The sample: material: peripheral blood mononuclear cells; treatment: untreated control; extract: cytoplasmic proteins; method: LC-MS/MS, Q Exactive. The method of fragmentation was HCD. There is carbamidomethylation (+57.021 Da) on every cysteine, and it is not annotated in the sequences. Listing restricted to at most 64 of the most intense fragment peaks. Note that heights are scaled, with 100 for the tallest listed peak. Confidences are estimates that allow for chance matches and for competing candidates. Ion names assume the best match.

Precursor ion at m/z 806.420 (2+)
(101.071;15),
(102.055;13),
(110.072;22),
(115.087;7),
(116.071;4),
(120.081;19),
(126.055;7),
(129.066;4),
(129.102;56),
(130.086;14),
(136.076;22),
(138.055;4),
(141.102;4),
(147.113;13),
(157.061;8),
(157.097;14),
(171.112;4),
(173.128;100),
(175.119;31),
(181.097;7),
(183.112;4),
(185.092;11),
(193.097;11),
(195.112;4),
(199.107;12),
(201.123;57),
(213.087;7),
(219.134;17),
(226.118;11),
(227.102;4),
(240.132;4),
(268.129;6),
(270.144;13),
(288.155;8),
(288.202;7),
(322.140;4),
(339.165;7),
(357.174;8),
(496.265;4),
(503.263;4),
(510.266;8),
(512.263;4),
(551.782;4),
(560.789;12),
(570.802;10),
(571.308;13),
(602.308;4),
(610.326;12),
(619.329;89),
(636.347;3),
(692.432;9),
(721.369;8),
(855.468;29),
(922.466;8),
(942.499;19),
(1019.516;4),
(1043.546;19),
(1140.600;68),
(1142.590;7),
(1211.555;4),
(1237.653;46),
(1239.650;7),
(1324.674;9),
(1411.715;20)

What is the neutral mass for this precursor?
1610.825 Da. Working: subtract the proton mass 1.00728 from the m/z, then multiply by 2.

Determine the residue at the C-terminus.
Valine (V).

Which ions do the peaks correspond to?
{"y2 +TV": 219.134, "y7": 602.308, "y9 +PR": 855.468, "y10 +S": 942.499, "y11 +T": 1043.546, "y12 +P": 1140.600, "y12++": 570.802, "y13 +P": 1237.653, "y13++": 619.329, "y14 +S": 1324.674, "y15 +S": 1411.715, "b2 +TV": 201.123, "b3 +S": 288.155, "y13-H2O++": 610.326, "b2-H2O": 183.112, "b3-H2O": 270.144, "b4-H2O": 357.174, "a2": 173.128, "int SP-CO": 157.097, "int PT-CO": 171.112, "int PT-H2O": 181.097, "int SP": 185.092, "int PP": 195.112, "int PT": 199.107, "int PPTSPR": 636.347, "y12++ 13C": 571.308}

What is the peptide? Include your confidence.
TVSSPPTSPRPGSAATV (high)

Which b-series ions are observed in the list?
b2 and b3.